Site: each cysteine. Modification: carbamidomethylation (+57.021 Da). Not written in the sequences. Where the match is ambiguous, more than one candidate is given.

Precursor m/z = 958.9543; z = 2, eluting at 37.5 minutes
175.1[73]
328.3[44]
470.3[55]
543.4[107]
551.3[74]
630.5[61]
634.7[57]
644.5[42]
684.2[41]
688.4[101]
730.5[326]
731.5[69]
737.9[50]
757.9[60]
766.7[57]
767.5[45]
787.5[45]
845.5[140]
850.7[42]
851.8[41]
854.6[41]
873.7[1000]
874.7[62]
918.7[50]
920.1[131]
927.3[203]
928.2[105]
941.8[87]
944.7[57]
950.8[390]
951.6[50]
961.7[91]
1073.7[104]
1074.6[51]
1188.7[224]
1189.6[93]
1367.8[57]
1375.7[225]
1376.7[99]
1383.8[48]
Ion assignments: [(551.3, "y4"), (644.5, "y11(2+)"), (470.3, "b4"), (630.5, "b5"), (950.8, "prec-NH3(2+)")]
ID: KILDCHADDQAVWM(ox)AK, good
PTMs: oxidation on M14 | Molecular formula: C82H129N23O26S2 | Backbone bonds with an ion: 3 of 15 | Organism: Toxoplasma gondii | Precursor neutral mass: 1915.894 Da

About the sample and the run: Derived from Toxoplasma gondii. Proteins were cut into peptides with trypsin. The instrument was Orbitrap Eclipse. Low-resolution MS/MS; allow 0.5 m/z on fragment masses.